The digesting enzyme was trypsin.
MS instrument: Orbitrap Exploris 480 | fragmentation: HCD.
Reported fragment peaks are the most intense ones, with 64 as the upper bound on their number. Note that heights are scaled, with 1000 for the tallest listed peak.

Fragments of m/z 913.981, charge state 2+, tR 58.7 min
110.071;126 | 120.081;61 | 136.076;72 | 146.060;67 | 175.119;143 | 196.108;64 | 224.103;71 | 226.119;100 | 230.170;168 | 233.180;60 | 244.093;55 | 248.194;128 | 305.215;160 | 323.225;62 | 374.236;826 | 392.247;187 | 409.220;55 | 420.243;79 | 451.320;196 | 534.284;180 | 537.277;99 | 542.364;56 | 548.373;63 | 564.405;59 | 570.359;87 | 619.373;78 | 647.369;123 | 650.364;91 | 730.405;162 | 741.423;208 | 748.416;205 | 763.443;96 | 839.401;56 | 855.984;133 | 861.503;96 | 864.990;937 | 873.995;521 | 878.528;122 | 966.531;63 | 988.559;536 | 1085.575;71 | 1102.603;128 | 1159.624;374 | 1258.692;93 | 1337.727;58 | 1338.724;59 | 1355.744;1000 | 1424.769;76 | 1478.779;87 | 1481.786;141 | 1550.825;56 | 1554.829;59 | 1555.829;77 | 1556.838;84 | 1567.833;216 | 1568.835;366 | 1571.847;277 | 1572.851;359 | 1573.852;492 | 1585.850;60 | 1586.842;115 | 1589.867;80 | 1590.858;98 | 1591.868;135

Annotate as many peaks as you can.
120.08 imm. F | 175.12 y1 | 305.22 whole tag | 409.22 y3 | 537.28 y4 | 570.36 b3-H3PO4 | 650.36 y5 | 741.42 b5-H3PO4 | 763.44 y6 | 839.40 b5 | 864.99 p-H3PO4 2+ | 966.53 b7-H3PO4 | 988.56 y8 | 1085.58 y9-NH3 | 1102.60 y9 | 1159.62 y10 | 1258.69 y11 | 1337.73 y12-H2O | 1338.72 y12-NH3 | 1355.74 y12

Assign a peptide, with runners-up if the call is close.
* [+304.2071]-S[+79.9663]PVGNPQLIQFSR (very strong, 99%)

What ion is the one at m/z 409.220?
Peak m/z 409.220 -> y3: the last 3 residues (FSR), charge 1+.

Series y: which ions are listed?
y1, y3, y4, y5, y6, y8, y9, y10, y11 and y12.

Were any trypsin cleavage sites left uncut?
It has none.